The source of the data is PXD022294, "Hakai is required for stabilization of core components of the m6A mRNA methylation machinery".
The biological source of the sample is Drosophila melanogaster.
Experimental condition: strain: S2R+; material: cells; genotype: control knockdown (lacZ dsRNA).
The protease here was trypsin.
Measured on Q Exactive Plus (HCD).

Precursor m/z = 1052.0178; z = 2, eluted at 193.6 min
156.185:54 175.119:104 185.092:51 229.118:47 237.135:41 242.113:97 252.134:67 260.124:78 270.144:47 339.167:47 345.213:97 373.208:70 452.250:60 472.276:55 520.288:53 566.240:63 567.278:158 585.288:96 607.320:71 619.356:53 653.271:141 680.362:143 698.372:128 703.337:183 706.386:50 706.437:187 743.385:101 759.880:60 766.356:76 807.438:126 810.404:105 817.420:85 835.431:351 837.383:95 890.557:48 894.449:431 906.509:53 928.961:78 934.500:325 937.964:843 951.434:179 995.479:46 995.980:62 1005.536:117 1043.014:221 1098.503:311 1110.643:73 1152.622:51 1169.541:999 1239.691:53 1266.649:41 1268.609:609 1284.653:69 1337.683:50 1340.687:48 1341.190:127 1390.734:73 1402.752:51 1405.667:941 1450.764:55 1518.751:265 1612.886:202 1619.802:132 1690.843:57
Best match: LDSPATLHVAFNALSC[Nethylmaleimide]YR [99%]
PTMs: N-ethylmaleimide on C16 | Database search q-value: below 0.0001 | Protein match: E1 ubiquitin-activating enzyme (Uba1, Q8T0L3) | Organism: Drosophila melanogaster | Precursor neutral mass: 2102.021 Da
Peak assignments:
y1: 175.119
y3: 566.240
y4: 653.271
y5: 766.356
y7: 951.434
y8: 1098.503
y9: 1169.541
y10: 1268.609
y11: 1405.667
y11++: 703.337
y12: 1518.751
y12++: 759.880
y13: 1619.802
y13++: 810.404
y14: 1690.843
y15++: 894.449
y16++: 937.964
y17++: 995.479
b2: 229.118
b6: 585.288
b7: 698.372
b8: 835.431
b9: 934.500
b10: 1005.536
b12: 1266.649
b13: 1337.683
b14: 1450.764
y16-H2O++: 928.961
b6-H2O: 567.278
b7-H2O: 680.362
b8-H2O: 817.420
a8: 807.438
a9: 906.509
p-H2O++: 1043.014
internal SP: 185.092
internal HV: 237.135
internal PAT-H2O: 252.134
internal PAT: 270.144
internal PATLH: 520.288
internal PATLHV: 619.356
y17++ M+1: 995.980